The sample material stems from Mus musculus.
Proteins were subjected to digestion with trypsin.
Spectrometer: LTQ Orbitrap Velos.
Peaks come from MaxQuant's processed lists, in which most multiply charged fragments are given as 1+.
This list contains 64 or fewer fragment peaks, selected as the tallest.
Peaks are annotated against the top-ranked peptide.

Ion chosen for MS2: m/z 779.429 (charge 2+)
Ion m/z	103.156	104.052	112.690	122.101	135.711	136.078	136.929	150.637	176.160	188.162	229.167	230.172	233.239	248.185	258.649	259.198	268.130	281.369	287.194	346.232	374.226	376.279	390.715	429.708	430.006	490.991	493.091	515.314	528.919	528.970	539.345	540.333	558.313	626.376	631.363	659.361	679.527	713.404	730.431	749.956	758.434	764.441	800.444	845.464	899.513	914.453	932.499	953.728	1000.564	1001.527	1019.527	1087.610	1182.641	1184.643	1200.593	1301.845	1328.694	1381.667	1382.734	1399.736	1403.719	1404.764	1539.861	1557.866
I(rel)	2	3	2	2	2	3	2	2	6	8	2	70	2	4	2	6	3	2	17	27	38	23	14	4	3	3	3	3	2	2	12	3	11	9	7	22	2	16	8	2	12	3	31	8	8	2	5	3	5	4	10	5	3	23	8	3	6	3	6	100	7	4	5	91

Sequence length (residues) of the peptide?
11 residues long.

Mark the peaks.
376.279 -> y1+ +K(+229.16), 539.345 -> y2+ +Y, 626.376 -> y3+ +S, 713.404 -> y4+ +S, 800.444 -> y5+ +S, 899.513 -> y6+ +V, 1000.564 -> y7+ +T, 1184.643 -> y9+ +PS, 287.194 -> b1+ +(+229.16)-G, 374.226 -> b2+ +S, 558.313 -> b4+ +PS, 659.361 -> b5+ +T, 758.434 -> b6+ +V, 845.464 -> b7+ +S, 932.499 -> b8+ +S, 1019.527 -> b9+ +S, 1001.527 -> b9-H2O+, 259.198 -> a1+, 346.232 -> a2+, 631.363 -> a5+, 730.431 -> a6+, 1557.866 -> p+, 136.078 -> immonium Y, 230.172 -> cleaved tag

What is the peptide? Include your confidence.
(+229.16)-GSPSTVSSSYK(+229.16)
Confidence in the match: 99%

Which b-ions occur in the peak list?
b1, b2, b4, b5, b6, b7, b8 and b9.

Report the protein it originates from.
Neurofilament medium polypeptide (Nefm, P08553), residues 43 to 53.